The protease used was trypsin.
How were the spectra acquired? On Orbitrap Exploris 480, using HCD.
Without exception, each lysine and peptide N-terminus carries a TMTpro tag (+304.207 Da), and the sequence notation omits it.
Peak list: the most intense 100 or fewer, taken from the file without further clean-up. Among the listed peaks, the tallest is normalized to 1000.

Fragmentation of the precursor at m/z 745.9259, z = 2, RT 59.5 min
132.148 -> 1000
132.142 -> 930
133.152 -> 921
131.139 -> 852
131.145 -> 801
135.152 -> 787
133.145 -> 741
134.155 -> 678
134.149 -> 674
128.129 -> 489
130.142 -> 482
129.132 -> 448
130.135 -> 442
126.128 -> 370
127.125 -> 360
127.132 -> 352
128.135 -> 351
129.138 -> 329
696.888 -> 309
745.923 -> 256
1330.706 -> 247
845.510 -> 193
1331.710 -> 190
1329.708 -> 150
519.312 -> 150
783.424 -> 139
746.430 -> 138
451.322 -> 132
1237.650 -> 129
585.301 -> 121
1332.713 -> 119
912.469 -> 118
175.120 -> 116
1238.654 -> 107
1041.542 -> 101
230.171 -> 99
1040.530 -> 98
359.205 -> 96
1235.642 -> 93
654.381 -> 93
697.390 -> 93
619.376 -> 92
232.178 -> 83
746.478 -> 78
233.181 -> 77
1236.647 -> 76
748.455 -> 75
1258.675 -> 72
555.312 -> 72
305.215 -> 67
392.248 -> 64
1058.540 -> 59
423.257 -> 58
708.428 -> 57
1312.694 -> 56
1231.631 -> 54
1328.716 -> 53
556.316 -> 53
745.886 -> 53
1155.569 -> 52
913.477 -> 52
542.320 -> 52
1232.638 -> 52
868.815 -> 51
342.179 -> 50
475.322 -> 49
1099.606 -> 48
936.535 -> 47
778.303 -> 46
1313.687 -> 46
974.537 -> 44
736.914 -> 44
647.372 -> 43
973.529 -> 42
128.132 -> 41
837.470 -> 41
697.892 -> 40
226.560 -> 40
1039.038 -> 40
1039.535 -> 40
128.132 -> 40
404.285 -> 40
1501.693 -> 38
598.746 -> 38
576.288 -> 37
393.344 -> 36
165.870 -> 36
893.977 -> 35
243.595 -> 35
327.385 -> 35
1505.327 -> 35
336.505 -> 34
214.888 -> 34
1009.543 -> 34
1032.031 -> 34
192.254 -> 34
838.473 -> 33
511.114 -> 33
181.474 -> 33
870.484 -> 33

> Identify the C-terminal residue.
Lysine, written K.

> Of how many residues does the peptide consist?
7 residues.

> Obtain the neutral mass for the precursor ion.
1489.837 Da, the result of (m/z minus 1.00728) times 2.

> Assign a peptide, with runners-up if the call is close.
SYVEEQK
Conf.: 0.99

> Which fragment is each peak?
reporter 126.13
reporter 127.13
reporter 127.13
reporter 128.13
reporter 128.13
reporter 128.13
reporter 128.14
reporter 129.13
reporter 129.14
reporter 130.14
reporter 130.14
reporter 131.14
reporter 131.15
reporter 132.14
reporter 132.15
reporter 133.15
reporter 133.15
reporter 134.15
reporter 134.16
reporter 135.15
cleaved tag 305.22
b1 392.25
y1 451.32
b2 555.31
b2 isotope 556.32
b3 654.38
y3 708.43
parent-H2O++ 736.91
parent++ 745.92
parent++ isotope 746.43
b4 783.42
y4 837.47
y4 isotope 838.47
b5 912.47
b5 isotope 913.48
y5 936.54
b6 1040.53
b6 isotope 1041.54
y6 1099.61
Apparently also in the isolation window: KGSSDELQAEPEPSR (3+, m/z 746.74): y1 175.12, y3 359.21, y5 585.30, y10 1155.57, y14 1501.69